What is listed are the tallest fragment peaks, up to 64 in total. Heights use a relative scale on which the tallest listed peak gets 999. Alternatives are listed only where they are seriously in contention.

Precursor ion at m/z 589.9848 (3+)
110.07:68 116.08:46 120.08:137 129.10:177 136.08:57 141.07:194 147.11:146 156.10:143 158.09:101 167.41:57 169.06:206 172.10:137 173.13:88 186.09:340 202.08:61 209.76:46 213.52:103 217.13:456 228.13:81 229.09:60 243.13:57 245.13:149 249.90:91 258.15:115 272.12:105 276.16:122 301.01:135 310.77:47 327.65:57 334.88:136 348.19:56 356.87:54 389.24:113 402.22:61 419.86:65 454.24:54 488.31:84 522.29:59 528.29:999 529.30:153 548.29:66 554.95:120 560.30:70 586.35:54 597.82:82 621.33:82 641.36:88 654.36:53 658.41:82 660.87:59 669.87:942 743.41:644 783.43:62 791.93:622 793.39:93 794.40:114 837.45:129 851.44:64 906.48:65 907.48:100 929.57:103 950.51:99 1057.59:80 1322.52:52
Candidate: ANPFGGASHAK(lac)GIVLEK
Posterior probability: 0.90
Could also be: none
Monoisotopic mass: 1766.9315 Da | Precursor mass error: +0.6 ppm | Share of listed intensity explained: 62% | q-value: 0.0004 | Source protein: Small ribosomal subunit protein uS12 (LOC113206598, A0A6J1SBG6) | Position in protein: 38-54
Peak assignments:
528.29: y15^3
669.87: y13^2
743.41: y14^2
791.93: y15^2
217.13: int PF-28
186.09: b2
169.06: b2-17
129.10: y1-18
245.13: int PF
147.11: y1
120.08: Imm-F
276.16: y2
258.15: y2-18
389.24: y3
929.57: y8
158.09: a2
641.36: y12^2
488.31: y4
658.41: y6
110.07: Imm-H
660.87: y13-18^2
243.13: int LE

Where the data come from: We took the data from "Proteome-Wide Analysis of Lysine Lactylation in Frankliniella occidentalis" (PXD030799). The origin of the sample is Frankliniella sp. BIOUG14947-G11. Experimental condition: material: whole insect; extract: anti-lactyllysine immunoaffinity enrichment. For digestion, trypsin was used. Instrument used: Q Exactive HF. Fragmentation used: HCD.